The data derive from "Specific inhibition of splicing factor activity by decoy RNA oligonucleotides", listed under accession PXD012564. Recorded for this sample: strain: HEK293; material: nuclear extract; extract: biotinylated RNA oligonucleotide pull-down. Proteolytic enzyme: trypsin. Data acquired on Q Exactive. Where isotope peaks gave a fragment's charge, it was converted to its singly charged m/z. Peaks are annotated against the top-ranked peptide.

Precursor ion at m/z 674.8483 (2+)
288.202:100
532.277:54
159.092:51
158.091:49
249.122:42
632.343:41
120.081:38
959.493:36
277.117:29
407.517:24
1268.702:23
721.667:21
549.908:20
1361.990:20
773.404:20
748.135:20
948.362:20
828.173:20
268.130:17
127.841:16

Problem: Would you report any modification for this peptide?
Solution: None.

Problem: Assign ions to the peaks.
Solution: 288.202 y2 | 532.277 y4 | 959.493 y7 | 277.117 b2 | 158.091 y1-NH3 | 249.122 a2 | 120.081 imm(F) | 159.092 imm(W)

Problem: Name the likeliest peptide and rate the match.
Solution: {"EFLWQLEDIR": 0.99}

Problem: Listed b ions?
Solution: b2.

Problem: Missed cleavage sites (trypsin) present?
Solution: No missed cleavages.